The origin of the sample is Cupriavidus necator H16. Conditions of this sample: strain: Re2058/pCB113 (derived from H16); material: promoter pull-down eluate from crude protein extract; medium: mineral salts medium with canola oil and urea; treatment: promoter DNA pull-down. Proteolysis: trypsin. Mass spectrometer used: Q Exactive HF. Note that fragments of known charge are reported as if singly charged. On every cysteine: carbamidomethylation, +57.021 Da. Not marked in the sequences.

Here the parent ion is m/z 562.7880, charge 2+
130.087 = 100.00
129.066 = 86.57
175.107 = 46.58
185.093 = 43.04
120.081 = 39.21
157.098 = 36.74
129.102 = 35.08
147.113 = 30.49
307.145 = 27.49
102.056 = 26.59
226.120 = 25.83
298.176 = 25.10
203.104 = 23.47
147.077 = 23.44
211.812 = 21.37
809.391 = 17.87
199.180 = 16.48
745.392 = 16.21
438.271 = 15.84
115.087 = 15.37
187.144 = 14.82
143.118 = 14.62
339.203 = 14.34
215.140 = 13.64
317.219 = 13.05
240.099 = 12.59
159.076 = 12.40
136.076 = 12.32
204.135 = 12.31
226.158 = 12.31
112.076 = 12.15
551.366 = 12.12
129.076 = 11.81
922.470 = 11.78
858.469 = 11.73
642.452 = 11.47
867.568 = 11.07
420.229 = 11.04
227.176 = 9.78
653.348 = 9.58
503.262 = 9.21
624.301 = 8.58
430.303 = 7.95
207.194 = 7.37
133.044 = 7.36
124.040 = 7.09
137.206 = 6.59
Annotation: imm. E (102.056); y_1-H2O (129.102); y_1-NH3 (130.087); imm. C(cam) (133.044); y_1 (147.113); a_2 (175.107); b_2-H2O (185.093); b_2 (203.104); b_3-H2O (298.176); y_2 (307.145); y_3 (420.229); y_8-H2O(2+) (503.262); y_6-CH4SO (745.392); y_6 (809.391); y_7 (922.470)
Plausible peptides:
- TTLLEM(+15.99)LCK - firm
Modified residues: oxidation on M6
Elemental formula: C47H85N11O16S2
Intensity explained: 44%
Bond coverage: 5 of 8
Organism: Cupriavidus necator
Precursor neutral mass: 1123.561 Da